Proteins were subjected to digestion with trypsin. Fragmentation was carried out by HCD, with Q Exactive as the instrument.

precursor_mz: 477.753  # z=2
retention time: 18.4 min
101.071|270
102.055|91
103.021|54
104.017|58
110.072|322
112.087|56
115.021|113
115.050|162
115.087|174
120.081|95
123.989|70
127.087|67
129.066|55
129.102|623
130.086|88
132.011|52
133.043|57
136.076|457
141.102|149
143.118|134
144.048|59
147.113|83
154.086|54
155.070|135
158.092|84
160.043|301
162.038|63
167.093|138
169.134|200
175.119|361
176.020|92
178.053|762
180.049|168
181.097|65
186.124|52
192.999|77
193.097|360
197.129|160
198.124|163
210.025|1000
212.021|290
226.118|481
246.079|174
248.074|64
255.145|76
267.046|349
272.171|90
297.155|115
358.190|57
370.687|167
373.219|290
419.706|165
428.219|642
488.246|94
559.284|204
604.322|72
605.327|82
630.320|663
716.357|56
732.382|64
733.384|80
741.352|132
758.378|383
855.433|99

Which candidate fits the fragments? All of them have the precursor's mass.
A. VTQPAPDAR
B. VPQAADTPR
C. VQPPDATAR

It is B, VPQAADTPR. Matches (b and y ions) = 3 for A, 10 for B and 4 for C.

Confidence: near certain
Peak identities: 101.071 [imm. Q], 112.087 [imm. R-NH3], 158.092 [y1-NH3+], 169.134 [a2+], 175.119 [y1+], 197.129 [b2+], 255.145 [y2-NH3+], 272.171 [y2+], 297.155 [internal PQA], 370.687 [y7-H2O++], 373.219 [y3+], 419.706 [y8-NH3++], 428.219 [y8++], 488.246 [y4+], 559.284 [y5+], 630.320 [y6+], 741.352 [y7-NH3+], 758.378 [y7+], 855.433 [y8+]